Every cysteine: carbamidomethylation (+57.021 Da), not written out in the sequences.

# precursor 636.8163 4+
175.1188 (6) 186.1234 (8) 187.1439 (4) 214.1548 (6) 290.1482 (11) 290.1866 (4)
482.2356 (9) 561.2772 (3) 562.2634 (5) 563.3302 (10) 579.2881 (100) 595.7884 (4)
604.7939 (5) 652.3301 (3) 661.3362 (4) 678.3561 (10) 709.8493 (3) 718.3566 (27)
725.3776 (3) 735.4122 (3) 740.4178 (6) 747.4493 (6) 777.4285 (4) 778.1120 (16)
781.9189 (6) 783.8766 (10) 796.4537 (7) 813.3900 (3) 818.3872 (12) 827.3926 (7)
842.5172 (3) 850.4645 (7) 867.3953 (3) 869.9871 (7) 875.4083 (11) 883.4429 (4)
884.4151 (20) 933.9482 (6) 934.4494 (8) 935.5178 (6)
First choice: GLSNHFQVSHTINMSNVVPSGYR, probability 0.99
Elemental formula: C110H170N34O34S
Calculated monoisotopic mass: 2543.2339 Da
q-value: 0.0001
Source protein: Mitochondrial import receptor subunit TOM40 homolog 1 (Tom40, Q9U4L6)
Protein's organism: Drosophila melanogaster
Precursor neutral mass: 2543.236 Da
Ion assignments:
175.1188 (6) [y1] 186.1234 (8) [n/a] 187.1439 (4) [n/a] 214.1548 (6) [n/a] 290.1482 (11) [y5++] 290.1866 (4) [n/a]
482.2356 (9) [y4] 561.2772 (3) [y5-H2O] 562.2634 (5) [y5-NH3] 563.3302 (10) [n/a] 579.2881 (100) [y5] 595.7884 (4) [b11-H2O++]
604.7939 (5) [b11++] 652.3301 (3) [b12-H2O++] 661.3362 (4) [b12++] 678.3561 (10) [y6] 709.8493 (3) [b13-NH3++] 718.3566 (27) [b13++]
725.3776 (3) [n/a] 735.4122 (3) [n/a] 740.4178 (6) [n/a] 747.4493 (6) [n/a] 777.4285 (4) [y7] 778.1120 (16) [n/a]
781.9189 (6) [n/a] 783.8766 (10) [b14++] 796.4537 (7) [n/a] 813.3900 (3) [n/a] 818.3872 (12) [b15-H2O++] 827.3926 (7) [b15++]
842.5172 (3) [n/a] 850.4645 (7) [n/a] 867.3953 (3) [n/a] 869.9871 (7) [n/a] 875.4083 (11) [b16-H2O++] 883.4429 (4) [b8]
884.4151 (20) [b16++] 933.9482 (6) [b17++] 934.4494 (8) [b17++ iso1] 935.5178 (6) [n/a]

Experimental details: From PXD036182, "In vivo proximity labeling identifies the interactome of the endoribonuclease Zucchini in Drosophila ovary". The specimen is from Drosophila melanogaster. Sample details: material: ovary; genotype: transgenic Zucchini-TurboID; treatment: bait: Zucchini-TurboID; extract: streptavidin-enriched biotinylated peptides. The protease here was trypsin. Precursors were fragmented using HCD; instrument: Orbitrap Eclipse.